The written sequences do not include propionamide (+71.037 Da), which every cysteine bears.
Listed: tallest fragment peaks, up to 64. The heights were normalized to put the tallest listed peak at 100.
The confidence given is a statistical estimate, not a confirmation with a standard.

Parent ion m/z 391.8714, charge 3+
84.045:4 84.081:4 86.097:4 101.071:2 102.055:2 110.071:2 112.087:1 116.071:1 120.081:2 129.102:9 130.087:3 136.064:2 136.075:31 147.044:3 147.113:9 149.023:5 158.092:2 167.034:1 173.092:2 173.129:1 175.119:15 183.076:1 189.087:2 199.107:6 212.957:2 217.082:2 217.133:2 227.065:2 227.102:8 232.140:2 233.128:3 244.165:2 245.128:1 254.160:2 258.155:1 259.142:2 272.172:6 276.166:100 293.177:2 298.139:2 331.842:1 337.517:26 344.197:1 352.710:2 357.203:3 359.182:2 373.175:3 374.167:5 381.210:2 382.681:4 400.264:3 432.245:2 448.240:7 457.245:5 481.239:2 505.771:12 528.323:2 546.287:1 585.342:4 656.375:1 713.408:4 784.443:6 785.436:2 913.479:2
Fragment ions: 136.08 immonium Y, 337.52 y10^3+, 175.12 y1, 505.77 y10^2+, 448.24 y9-18^2+, 784.44 y8, 272.17 y2, 457.25 y9^2+, 585.34 y5, 84.05 immonium E-18, 84.08 immonium K-17, 713.41 y7, 357.20 y7^2+, 233.13 a2, 400.26 y3, 254.16 y2-18, 101.07 immonium Q, 298.14 internal-PEA, 913.48 y9, 102.06 immonium E, 158.09 y1-17, 293.18 y5^2+, 528.32 y4, 656.38 y6, 112.09 immonium R-17
Peptide call: YPEAGAGQKPR (confidence 99%)
Mods: none | Precursor mass error: -1.2 ppm | Matched intensity: 43% | Cleavages seen: 10 of 10 | Protein match: Glutamyl aminopeptidase (ENPEP, Q32LQ0) | Order not fixed by the main ion series: none

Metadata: Biological source: Bos taurus. Conditions of this sample: strain: German Holstein; material: kidney cortex and medulla; medium: total mixed ration, 15% crude protein. Proteolysis was carried out with trypsin. Data acquired on Q Exactive HF.